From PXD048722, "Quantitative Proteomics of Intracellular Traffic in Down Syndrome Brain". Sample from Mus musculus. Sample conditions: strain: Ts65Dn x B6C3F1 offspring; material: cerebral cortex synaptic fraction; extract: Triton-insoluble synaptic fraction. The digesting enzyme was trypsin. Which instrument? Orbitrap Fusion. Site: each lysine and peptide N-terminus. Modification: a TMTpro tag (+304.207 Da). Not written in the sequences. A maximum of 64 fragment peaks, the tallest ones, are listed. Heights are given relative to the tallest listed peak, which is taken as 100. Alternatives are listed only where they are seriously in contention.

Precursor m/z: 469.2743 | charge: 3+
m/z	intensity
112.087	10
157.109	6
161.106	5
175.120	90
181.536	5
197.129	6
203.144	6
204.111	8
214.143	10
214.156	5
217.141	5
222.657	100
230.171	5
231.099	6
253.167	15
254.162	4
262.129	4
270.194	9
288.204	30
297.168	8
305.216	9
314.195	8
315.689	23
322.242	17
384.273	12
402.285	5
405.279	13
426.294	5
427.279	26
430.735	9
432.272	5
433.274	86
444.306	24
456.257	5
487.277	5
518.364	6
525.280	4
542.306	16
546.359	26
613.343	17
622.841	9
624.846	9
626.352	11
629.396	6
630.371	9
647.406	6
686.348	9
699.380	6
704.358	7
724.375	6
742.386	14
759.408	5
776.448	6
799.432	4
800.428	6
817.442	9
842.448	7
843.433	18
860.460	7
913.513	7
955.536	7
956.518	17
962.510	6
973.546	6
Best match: QLTEADLRR (firm, 99%)
Mods: only the fixed ones | Formula: C53[13C]7H105N17[15N]2O19 | Monoisotopic mass: 1404.8010 Da | Mass error: +0.1 ppm | Explained intensity: 73% | Backbone bonds with an ion: 6 of 8 | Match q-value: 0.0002 | Protein: MAGUK p55 subfamily member 2 (Mpp2, Q9WV34) | Position in protein: 492-500 | Organism: Mus musculus
Identified fragments: y1 = 175.12; y3 = 444.31; y3++ = 222.66; y5 = 630.37; y5++ = 315.69; y6 = 759.41; y7 = 860.46; y7++ = 430.74; y8 = 973.55; y8++ = 487.28; b1 = 433.27; b2 = 546.36; b3 = 647.41; b4 = 776.45; b6 = 962.51; y1-H2O = 157.11; y2-NH3 = 314.20; y3-H2O = 426.29; y3-NH3 = 427.28; y3-NH3++ = 214.14; y4-NH3 = 542.31; y5-NH3 = 613.34; y6-NH3 = 742.39; y7-H2O = 842.45; y7-NH3 = 843.43; y8-H2O = 955.54; y8-NH3 = 956.52; b3-H2O = 629.40; a1 = 405.28; a2 = 518.36; TE internal = 231.10; LR internal = 270.19; ADLR internal = 456.26; imm. R-NH3 = 112.09; cleaved tag = 305.22